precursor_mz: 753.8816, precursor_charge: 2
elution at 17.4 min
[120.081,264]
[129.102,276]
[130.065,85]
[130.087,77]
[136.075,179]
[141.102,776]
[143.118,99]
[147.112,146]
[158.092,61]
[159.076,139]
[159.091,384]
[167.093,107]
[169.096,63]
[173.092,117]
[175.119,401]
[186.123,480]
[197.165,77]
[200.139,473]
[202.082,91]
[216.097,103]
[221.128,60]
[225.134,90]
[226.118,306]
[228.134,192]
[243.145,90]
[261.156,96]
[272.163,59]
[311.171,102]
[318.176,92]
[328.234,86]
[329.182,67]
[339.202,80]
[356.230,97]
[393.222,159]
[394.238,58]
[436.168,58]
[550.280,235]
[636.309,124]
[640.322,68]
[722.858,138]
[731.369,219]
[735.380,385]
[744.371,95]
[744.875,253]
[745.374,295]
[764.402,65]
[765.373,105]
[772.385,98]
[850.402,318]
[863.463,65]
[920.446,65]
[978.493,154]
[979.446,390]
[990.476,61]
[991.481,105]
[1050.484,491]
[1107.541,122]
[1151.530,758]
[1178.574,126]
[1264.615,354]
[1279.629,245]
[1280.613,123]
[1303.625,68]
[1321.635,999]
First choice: (+57.02)-KGLTAEDVNEAFR (85%) or other (15%)
Mods: carbamidomethylation on the N-terminus; Theoretical neutral mass: 1505.7474 Da; Bonds covered: 10 of 12; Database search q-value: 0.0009; Measured neutral mass: 1505.749 Da; Residues the ladder does not order: N9-E10, A11-F12
Assigned peaks:
  175.119 y1 +R
  393.222 y3 +AF
  636.309 y5 +NE
  735.380 y6 +V
  850.402 y7 +D
  979.446 y8 +E
  1050.484 y9 +A
  1151.530 y10 +T
  1264.615 y11 +L
  1321.635 y12 +G
  186.123 b1 +(+57.02)-K
  243.145 b2 +G
  356.230 b3 +L
  329.182 b6^2 +TAE
  772.385 b7 +D
  158.092 y1-NH3
  1303.625 y12-H2O
  225.134 b2-H2O
  226.118 b2-NH3
  339.202 b3-NH3
  328.234 a3
  744.875 parent-H2O^2
  173.092 TA internal
  120.081 imm(F)
  745.374 parent-H2O^2 M+1

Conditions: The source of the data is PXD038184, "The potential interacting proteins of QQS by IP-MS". Organism: Arabidopsis thaliana. The sample: material: anthers; time: flower stage 12-15; extract: immunoprecipitate. The proteins had been digested by trypsin. Instrument and fragmentation method: LTQ, HCD.